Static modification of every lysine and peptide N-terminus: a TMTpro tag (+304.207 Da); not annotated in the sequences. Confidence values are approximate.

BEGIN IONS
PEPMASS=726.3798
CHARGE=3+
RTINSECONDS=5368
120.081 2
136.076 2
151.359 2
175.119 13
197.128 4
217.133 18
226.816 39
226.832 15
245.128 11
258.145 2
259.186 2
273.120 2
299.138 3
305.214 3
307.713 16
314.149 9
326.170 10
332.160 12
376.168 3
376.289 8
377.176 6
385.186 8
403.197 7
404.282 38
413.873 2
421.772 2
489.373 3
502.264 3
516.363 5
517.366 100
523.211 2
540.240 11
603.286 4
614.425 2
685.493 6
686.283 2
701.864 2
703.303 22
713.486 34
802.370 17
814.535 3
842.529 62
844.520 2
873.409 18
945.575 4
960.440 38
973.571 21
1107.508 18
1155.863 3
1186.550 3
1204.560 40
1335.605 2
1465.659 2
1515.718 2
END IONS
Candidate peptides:
#1 VLPVEMPFSAVYYSDR | 99%
PTMs: only the fixed ones
Calculated mass: 2176.1199 Da
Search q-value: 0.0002
Order not fixed by the main ion series: P3-V4, S14-D15
Ion assignments:
120.081 imm F
136.076 imm Y
175.119 y_1
197.128 internal PV
217.133 internal PF-CO
245.128 internal PF
258.145 internal SAV
273.120 y_2-NH3
305.214 cleaved tag
314.149 internal PFS-H2O
326.170 internal PVE
332.160 internal PFS
376.168 internal MPF
376.289 a_1
377.176 y_3
403.197 internal PFSA
404.282 b_1
489.373 a_2
502.264 internal PFSAV
517.366 b_2
523.211 y_4-NH3
540.240 y_4
685.493 a_4
686.283 y_5-NH3
703.303 y_5
713.486 b_4
802.370 y_6
814.535 a_5
842.529 b_5
873.409 y_7
945.575 a_6
960.440 y_8
973.571 b_6
1107.508 y_9
1186.550 y_10-H2O
1204.560 y_10
1335.605 y_11

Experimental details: Protein cleavage by trypsin. Instrument of acquisition: Orbitrap Fusion Lumos.